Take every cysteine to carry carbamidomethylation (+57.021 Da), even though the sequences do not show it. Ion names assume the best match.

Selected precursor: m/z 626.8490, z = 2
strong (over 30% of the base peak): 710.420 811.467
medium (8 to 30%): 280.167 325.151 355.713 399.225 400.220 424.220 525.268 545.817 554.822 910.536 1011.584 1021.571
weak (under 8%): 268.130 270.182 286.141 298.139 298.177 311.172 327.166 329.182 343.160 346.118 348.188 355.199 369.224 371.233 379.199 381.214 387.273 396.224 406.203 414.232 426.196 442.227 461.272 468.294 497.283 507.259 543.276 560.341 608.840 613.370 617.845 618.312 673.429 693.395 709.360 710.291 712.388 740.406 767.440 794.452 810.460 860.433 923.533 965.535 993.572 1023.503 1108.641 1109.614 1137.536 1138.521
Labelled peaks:
387.27: y3
613.37: y5
710.42: y6
355.71: y6++
811.47: y7
910.54: y8
1011.58: y9
1108.64: y10
554.82: y10++
343.16: b4
442.23: b5
543.28: b6
693.40: y6-NH3
993.57: y9-H2O
545.82: y10-H2O++
325.15: b4-H2O
424.22: b5-H2O
525.27: b6-H2O
414.23: a5
617.85: precursor-H2O++
268.13: int. SPT-H2O
280.17: int. PTV-H2O
286.14: int. SPT
298.18: int. PTV
399.23: int. PTVT
Putative IDs:
#1 GSPTVTPPEVIR, probability 99%
Precursor mass error: +0.9 ppm; Share of listed intensity explained: 78%; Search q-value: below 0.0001; Species: Myxococcus xanthus

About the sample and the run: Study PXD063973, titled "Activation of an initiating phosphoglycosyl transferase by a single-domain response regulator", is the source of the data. Organism(s): Myxococcus xanthus DK 1622. Digestion: trypsin. Acquisition: HCD on Orbitrap Exploris 480.